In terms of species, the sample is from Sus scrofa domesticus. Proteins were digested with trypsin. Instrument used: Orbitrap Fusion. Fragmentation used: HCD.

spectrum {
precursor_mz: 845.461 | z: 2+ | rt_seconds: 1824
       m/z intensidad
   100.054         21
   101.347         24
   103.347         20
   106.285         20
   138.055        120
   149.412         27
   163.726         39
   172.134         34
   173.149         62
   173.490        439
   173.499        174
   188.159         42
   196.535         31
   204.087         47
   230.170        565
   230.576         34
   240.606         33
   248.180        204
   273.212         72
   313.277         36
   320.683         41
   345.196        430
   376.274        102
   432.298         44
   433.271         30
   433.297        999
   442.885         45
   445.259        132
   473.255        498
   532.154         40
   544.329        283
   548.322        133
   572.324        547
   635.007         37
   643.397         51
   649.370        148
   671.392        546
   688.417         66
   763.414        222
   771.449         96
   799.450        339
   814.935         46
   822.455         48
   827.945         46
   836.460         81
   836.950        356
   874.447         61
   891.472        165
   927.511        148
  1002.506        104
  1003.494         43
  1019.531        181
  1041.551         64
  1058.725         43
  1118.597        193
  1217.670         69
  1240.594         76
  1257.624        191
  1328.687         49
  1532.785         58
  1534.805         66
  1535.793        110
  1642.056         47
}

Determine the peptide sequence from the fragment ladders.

The 2+ precursor ion, m/z 845.461, has neutral mass 1688.907 Da.

Beginning at water plus a proton (19.018), read the y ions from the C-terminus:
y1 376.274: +357.256 = K(+229.16)
y2 433.297: +57.023 = G
y3 548.322: +115.025 = D
y4 649.370: +101.048 = T
y5 763.414: +114.044 = N
y6 891.472: +128.058 = Q
y7 1019.531: +128.059 = Q
y8 1118.597: +99.066 = V
y9 1217.670: +99.073 = V
MH+ - last y ion: 472.24 = possibly D + Q, or E + N, or G + W, after taking off the terminal +229.16

b series read N-terminus first; origin at a proton (1.007):
b1 345.196: +344.189 = D with the terminal +229.16
b2 473.255: +128.059 = Q
b3 572.324: +99.069 = V
b4 671.392: +99.068 = V
b5 799.450: +128.058 = Q
b6 927.511: +128.061 = Q
b7 1041.551: +114.040 = N
b9 1257.624: +216.073 = possibly D + T, or E + S
Last b ion to whole peptide (MH+, less water): 414.28 = possibly G + K(+229.16)

Record: peptide [TMT6plex]-DQVVQQNTDGK[TMT6plex], matched; mass 1688.910 Da, calculated.

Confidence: secure
Annotated peaks: 376.274 (y1); 433.297 (y2); 548.322 (y3); 649.370 (y4); 763.414 (y5); 891.472 (y6); 1019.531 (y7); 1118.597 (y8); 1217.670 (y9); 345.196 (b1); 473.255 (b2); 572.324 (b3); 671.392 (b4); 799.450 (b5); 927.511 (b6); 1041.551 (b7); 1257.624 (b9); 874.447 (y6-NH3); 1002.506 (y7-NH3); 1328.687 (y10-NH3); 1240.594 (b9-NH3); 445.259 (a2); 544.329 (a3); 643.397 (a4); 771.449 (a5); 836.460 (prec-H2O++); 836.950 (prec-NH3++); 230.170 (whole tag)